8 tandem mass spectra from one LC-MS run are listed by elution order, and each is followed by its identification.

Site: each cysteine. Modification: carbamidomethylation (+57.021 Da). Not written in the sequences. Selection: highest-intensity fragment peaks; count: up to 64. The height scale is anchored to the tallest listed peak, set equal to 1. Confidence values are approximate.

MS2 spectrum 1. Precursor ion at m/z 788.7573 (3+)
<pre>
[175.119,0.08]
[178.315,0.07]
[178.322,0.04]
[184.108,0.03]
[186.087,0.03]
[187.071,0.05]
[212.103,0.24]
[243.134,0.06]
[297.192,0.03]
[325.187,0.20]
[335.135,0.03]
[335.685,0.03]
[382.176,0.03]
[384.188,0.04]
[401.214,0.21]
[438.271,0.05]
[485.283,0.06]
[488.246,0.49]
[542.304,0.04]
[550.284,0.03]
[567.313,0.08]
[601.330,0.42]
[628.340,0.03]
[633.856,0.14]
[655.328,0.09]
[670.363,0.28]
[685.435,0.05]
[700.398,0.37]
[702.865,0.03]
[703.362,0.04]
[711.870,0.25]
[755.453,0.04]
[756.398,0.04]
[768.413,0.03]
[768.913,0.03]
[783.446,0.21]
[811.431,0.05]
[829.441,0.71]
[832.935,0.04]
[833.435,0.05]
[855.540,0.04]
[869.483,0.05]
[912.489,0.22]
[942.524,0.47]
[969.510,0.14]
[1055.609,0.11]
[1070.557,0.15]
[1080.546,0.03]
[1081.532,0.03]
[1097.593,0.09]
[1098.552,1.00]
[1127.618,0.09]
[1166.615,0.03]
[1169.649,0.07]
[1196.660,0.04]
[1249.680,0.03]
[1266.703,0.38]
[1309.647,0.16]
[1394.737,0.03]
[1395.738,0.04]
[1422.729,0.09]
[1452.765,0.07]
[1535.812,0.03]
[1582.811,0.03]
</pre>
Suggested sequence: RTNLGQIEGEPNLLEVLSPER (99%)
Annotated peaks: 175.119 -> y1, 184.108 -> int PN-CO, 186.087 -> int GQ, 187.071 -> int EG, 212.103 -> int PN, 243.134 -> int IE, 325.187 -> int PNL, 335.685 -> b6++, 384.188 -> y3-NH3, 401.214 -> y3, 438.271 -> int PNLL, 485.283 -> b4, 488.246 -> y4, 542.304 -> b5, 567.313 -> int PNLLE, 601.330 -> y5, 633.856 -> y11++, 655.328 -> b12++, 670.363 -> b6, 700.398 -> y6, 702.865 -> b13-H2O++, 703.362 -> b13-NH3++, 711.870 -> b13++, 755.453 -> a7, 768.413 -> b14++, 768.913 -> b14++ iso1, 783.446 -> b7, 811.431 -> y7-H2O, 829.441 -> y7, 832.935 -> b15++, 833.435 -> b15++ iso1, 912.489 -> b8, 942.524 -> y8, 969.510 -> b9, 1055.609 -> y9, 1070.557 -> a10, 1080.546 -> b10-H2O, 1081.532 -> b10-NH3, 1098.552 -> b10, 1169.649 -> y10, 1249.680 -> y11-NH3, 1266.703 -> y11, 1309.647 -> b12, 1394.737 -> a13, 1395.738 -> y12, 1422.729 -> b13, 1452.765 -> y13, 1535.812 -> b14

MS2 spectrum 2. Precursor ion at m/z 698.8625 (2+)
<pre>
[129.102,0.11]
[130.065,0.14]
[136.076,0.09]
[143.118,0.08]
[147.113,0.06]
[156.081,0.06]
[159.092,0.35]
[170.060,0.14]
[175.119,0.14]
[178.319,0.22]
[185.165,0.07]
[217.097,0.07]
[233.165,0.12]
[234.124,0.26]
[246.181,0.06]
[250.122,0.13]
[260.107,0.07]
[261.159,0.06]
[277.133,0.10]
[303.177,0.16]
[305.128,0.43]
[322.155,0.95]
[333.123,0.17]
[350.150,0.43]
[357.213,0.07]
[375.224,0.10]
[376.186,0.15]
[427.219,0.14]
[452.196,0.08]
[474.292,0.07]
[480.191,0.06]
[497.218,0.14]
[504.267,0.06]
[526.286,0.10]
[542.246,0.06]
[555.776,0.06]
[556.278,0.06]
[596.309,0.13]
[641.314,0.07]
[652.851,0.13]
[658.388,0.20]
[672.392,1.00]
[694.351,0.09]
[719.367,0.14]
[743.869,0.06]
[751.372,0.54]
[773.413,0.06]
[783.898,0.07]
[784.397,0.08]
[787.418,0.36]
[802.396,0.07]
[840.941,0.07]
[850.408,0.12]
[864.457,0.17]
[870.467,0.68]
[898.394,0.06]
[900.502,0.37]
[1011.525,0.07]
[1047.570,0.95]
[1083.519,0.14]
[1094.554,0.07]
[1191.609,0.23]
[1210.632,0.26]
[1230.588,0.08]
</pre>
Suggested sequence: WYFIDPTVEVK (99%)
Annotated peaks: 129.102 -> y1-H2O, 136.076 -> Y immonium, 147.113 -> y1, 159.092 -> W immonium, 233.165 -> int FI-CO, 246.181 -> y2, 261.159 -> int FI, 322.155 -> a2, 350.150 -> b2, 357.213 -> y3-H2O, 375.224 -> y3, 376.186 -> int FID, 427.219 -> int IDPT, 474.292 -> y4, 497.218 -> b3, 526.286 -> int PTVEV, 672.392 -> y6, 787.418 -> y7, 900.502 -> y8, 1047.570 -> y9, 1210.632 -> y10
Likely co-fragmented peptide: NFQFSHHLVLFDLPSHPDLLEQR (4+, m/z 698.11): 175.119 -> y1, 303.177 -> y2, 658.388 -> y5, 773.413 -> y6, 870.467 -> y7, 898.394 -> b7, 1094.554 -> y9, 1191.609 -> y10

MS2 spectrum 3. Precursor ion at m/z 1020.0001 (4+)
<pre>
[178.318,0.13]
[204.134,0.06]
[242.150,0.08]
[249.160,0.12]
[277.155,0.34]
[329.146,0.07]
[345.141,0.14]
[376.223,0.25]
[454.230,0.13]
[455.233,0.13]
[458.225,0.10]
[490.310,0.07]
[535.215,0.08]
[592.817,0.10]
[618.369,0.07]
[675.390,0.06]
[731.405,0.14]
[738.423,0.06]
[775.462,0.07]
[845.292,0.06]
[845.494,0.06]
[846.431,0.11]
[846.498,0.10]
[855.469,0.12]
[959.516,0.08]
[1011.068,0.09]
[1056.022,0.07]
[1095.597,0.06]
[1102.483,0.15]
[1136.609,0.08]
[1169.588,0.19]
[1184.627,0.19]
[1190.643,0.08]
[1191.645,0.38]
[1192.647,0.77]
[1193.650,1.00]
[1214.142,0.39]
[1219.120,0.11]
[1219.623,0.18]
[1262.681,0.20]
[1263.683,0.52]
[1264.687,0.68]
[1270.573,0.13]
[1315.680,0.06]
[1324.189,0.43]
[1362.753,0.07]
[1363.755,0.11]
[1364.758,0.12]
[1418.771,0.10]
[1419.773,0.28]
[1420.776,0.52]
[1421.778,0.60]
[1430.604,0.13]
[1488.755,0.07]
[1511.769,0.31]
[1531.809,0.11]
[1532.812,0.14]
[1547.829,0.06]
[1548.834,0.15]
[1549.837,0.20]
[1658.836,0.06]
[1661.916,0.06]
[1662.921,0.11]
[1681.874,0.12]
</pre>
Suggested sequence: SEQIKPGCDSPACPLVNIDTVHFPTEPQLDSLVEQR (90%)
Annotated peaks: 345.141 -> b3, 454.230 -> int PQLD, 458.225 -> b4, 592.817 -> y10++, 731.405 -> y6, 846.431 -> y7, 959.516 -> y8, 1056.022 -> y18++, 1102.483 -> b10, 1169.588 -> y20++, 1184.627 -> y10, 1219.120 -> y21++, 1219.623 -> y21++ iso1, 1270.573 -> b12, 1315.680 -> y23-NH3++, 1324.189 -> y23++, 1430.604 -> b13, 1511.769 -> y13, 1658.836 -> y14

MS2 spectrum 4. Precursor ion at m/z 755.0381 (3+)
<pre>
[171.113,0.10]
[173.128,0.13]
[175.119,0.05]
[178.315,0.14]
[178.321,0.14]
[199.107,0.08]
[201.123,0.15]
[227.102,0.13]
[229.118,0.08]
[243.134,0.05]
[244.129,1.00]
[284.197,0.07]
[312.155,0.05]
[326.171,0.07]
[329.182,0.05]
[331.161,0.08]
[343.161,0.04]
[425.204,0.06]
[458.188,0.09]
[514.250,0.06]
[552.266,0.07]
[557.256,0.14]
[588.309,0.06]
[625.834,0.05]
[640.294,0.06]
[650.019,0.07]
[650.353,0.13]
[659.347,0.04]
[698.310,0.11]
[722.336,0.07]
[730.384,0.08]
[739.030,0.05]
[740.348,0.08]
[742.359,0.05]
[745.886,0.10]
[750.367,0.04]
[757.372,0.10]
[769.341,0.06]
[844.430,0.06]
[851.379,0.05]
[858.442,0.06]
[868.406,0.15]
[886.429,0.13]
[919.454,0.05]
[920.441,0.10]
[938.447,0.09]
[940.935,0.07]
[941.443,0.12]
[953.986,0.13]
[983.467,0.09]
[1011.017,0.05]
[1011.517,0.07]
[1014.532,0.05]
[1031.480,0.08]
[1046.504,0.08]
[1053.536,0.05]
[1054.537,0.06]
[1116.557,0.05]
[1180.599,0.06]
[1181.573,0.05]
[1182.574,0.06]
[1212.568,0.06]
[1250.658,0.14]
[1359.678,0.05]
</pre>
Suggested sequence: DIDNVETVPVPTPEPLDTSPQ (85%)
Annotated peaks: 201.123 -> a2, 227.102 -> y2-NH3, 229.118 -> b2, 244.129 -> y2, 326.171 -> int PLD, 331.161 -> y3, 343.161 -> int IDN, 425.204 -> int PTPE, 458.188 -> b4, 514.250 -> int PLDTS, 552.266 -> int PEPLD, 557.256 -> b5, 740.348 -> y7-NH3, 757.372 -> y7, 769.341 -> b7-H2O, 868.406 -> b8-H2O, 983.467 -> b9, 1181.573 -> y11, 1182.574 -> y11 iso1, 1359.678 -> b13-H2O

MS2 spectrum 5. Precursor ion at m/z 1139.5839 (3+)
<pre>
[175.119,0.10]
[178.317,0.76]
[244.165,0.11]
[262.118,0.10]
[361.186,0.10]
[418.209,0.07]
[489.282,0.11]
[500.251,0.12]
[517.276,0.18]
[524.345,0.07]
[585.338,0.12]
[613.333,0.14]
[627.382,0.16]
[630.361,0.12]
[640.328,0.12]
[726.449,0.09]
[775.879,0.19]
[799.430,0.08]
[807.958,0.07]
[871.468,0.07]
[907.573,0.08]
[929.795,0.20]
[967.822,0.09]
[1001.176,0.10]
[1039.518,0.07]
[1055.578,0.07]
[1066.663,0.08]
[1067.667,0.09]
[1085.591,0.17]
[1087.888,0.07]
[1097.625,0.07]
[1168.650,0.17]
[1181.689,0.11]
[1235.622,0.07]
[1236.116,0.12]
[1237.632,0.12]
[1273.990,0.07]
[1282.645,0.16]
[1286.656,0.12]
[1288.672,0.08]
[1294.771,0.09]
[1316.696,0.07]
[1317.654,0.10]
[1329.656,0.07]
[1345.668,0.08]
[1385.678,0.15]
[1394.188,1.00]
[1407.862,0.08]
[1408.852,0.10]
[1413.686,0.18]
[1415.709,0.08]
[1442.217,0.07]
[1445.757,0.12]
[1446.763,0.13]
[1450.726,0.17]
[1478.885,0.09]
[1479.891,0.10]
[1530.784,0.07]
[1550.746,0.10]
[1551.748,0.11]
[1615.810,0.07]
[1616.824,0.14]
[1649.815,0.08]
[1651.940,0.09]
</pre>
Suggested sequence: GVFNVLPGYGHTVGNALAVHMDVDTLVFTGSTK (90%)
Annotated peaks: 361.186 -> int VFN, 418.209 -> b4, 489.282 -> a5, 500.251 -> b5-NH3, 517.276 -> b5, 613.333 -> b6-NH3, 630.361 -> b6, 640.328 -> y6, 775.879 -> y14++, 1235.622 -> y24++, 1236.116 -> y24++ iso1, 1282.645 -> y12, 1345.668 -> y26++, 1385.678 -> y27-NH3++, 1394.188 -> y27++, 1413.686 -> y13, 1442.217 -> y28-NH3++, 1450.726 -> y28++, 1550.746 -> y14, 1551.748 -> y14 iso1, 1649.815 -> y15

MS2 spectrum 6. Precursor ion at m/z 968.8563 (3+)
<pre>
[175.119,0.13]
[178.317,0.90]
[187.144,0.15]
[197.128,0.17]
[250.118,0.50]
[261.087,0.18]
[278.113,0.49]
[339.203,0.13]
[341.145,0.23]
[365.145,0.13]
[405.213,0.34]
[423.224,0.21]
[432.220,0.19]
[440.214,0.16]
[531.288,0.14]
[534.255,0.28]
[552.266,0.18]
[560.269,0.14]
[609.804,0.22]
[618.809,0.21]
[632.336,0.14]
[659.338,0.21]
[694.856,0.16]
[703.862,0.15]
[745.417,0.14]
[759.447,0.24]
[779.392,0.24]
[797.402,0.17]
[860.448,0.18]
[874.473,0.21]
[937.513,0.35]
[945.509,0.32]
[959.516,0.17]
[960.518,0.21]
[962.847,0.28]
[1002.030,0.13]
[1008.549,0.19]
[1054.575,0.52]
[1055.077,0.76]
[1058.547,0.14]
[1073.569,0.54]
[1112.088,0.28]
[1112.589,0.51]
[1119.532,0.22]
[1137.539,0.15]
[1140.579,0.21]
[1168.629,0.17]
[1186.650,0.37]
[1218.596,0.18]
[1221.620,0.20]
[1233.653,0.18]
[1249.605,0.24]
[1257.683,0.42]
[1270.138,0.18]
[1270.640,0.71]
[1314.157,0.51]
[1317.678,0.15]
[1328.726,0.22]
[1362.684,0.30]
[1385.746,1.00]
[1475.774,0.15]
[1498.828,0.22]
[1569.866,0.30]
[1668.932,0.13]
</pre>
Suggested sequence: QPLTEIDPDQVVAIGAAIQADTLAGNKR (99%)
Annotated peaks: 175.119 -> y1, 339.203 -> b3, 341.145 -> int PDQ, 423.224 -> b4-NH3, 440.214 -> int PDQV, 552.266 -> b5-NH3, 759.447 -> y7, 779.392 -> b7-H2O, 797.402 -> b7, 874.473 -> y8, 945.509 -> y9, 962.847 -> prec-H2O+++, 1054.575 -> y21++, 1055.077 -> y21++ iso1, 1073.569 -> y10, 1112.088 -> y22++, 1112.589 -> y22++ iso1, 1119.532 -> b10-H2O, 1137.539 -> b10, 1168.629 -> y23++, 1186.650 -> y11, 1218.596 -> b11-H2O, 1257.683 -> y12, 1328.726 -> y13, 1385.746 -> y14, 1498.828 -> y15, 1569.866 -> y16, 1668.932 -> y17
Likely co-fragmented peptide: NYSPYYNTIDDLKDQIVDLTVGNNK (3+, m/z 968.15): 278.113 -> b2, 365.145 -> b3, 432.220 -> y4, 531.288 -> y5, 632.336 -> y6, 745.417 -> y7, 860.448 -> y8, 959.516 -> y9

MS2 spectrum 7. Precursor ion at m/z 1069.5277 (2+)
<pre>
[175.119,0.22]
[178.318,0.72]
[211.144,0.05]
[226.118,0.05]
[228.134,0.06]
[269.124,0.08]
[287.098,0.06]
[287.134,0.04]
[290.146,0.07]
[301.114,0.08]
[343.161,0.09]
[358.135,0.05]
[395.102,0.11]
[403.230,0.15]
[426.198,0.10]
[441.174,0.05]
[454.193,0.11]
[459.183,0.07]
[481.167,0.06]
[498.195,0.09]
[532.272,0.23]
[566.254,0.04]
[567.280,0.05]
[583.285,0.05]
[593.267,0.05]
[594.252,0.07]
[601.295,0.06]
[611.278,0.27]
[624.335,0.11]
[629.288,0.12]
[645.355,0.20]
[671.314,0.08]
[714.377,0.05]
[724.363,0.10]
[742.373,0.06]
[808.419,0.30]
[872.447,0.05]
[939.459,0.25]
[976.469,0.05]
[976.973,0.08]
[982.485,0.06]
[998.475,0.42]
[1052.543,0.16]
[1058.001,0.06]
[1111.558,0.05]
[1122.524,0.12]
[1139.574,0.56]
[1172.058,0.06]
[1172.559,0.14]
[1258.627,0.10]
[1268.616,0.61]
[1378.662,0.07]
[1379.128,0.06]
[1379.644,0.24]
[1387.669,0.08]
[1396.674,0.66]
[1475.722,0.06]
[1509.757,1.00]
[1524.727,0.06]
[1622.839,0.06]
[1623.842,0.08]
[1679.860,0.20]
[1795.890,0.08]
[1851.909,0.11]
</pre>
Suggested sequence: GTQGDGILQESLMYLEIDR (99%)
Annotated peaks: 175.119 -> y1, 269.124 -> b3-H2O, 287.134 -> b3, 290.146 -> y2, 301.114 -> int QGD, 343.161 -> int GDGI, 358.135 -> int QGDG, 403.230 -> y3, 441.174 -> b5-H2O, 459.183 -> b5, 498.195 -> b6-H2O, 532.272 -> y4, 601.295 -> a7, 611.278 -> b7-H2O, 629.288 -> b7, 645.355 -> y5, 714.377 -> a8, 724.363 -> b8-H2O, 742.373 -> b8, 808.419 -> y6, 939.459 -> y7, 1052.543 -> y8, 1139.574 -> y9, 1268.616 -> y10, 1378.662 -> y11-H2O, 1379.644 -> y11-NH3, 1396.674 -> y11, 1509.757 -> y12, 1622.839 -> y13, 1623.842 -> y13 iso1, 1679.860 -> y14, 1851.909 -> y16

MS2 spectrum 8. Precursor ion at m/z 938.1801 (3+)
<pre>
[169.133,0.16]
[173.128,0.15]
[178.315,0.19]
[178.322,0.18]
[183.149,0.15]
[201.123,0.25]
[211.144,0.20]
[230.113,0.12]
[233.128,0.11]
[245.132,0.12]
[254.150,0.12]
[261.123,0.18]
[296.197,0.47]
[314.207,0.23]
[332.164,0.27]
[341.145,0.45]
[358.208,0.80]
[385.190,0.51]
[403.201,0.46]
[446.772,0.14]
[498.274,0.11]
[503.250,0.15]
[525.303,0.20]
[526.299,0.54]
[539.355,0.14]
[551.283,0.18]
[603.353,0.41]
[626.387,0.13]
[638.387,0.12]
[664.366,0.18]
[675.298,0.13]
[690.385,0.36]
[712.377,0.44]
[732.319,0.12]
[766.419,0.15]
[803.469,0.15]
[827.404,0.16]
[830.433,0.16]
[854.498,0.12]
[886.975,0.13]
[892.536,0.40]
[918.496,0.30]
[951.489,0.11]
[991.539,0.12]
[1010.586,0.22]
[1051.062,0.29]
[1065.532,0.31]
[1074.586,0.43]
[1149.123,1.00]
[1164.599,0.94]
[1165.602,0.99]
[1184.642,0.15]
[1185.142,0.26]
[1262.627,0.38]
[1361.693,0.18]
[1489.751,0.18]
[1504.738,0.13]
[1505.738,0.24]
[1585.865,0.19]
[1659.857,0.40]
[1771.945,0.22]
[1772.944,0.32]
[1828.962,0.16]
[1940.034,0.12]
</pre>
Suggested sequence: ISIMAPVGSALLGLQVGQHIDWPAPGGK (90%)
Annotated peaks: 173.128 -> a2, 201.123 -> b2, 254.150 -> int PVG, 296.197 -> b3-H2O, 314.207 -> b3, 332.164 -> int SIM, 358.208 -> y4, 403.201 -> int SIMA, 498.274 -> b5-H2O, 525.303 -> int PVGSAL, 526.299 -> y6, 712.377 -> y7, 827.404 -> y8, 830.433 -> y16++, 886.975 -> y17++, 1149.123 -> y23++, 1184.642 -> y24++, 1185.142 -> y24++ iso1, 1262.627 -> y12, 1361.693 -> y13, 1489.751 -> y14, 1659.857 -> y16, 1772.944 -> y17, 1940.034 -> y19-NH3
Likely co-fragmented peptide: ITVNADHSLNVPDQPIIPYIEGDGIGVDISPVM(+15.99)IK (4+, m/z 937.24): 603.353 -> y5, 690.385 -> y6, 803.469 -> y7, 918.496 -> y8, 951.489 -> b9, 1065.532 -> b10, 1074.586 -> y10, 1164.599 -> b11, 1504.738 -> b14

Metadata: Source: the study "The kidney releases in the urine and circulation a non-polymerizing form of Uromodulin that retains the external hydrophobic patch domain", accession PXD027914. The sample: organism: Homo sapiens; method: Orbitrap Fusion Lumos, trypsin digest, EThcD. The peptides result from digestion with trypsin. Note that fragmentation was by HCD.